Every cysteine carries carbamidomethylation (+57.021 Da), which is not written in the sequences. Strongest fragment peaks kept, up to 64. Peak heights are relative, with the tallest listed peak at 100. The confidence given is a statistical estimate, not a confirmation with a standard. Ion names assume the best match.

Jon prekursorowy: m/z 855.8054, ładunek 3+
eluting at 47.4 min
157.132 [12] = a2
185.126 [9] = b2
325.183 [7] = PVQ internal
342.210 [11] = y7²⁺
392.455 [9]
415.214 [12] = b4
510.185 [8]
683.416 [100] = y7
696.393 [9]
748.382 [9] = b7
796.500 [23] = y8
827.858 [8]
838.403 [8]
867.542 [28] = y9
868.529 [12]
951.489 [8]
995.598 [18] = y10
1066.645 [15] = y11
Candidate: ALETLGYQTPTPVQAQAIPAVLAGR [0.90]
Modifications: none | Mass error: -0.7 ppm | Intensity explained: 80% | Backbone bonds with an ion: 8 of 24 | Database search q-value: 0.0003 | Measured neutral mass: 2564.394 Da

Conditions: Protease used: trypsin. MS2 spectra: HCD, acquired on Orbitrap Exploris 480.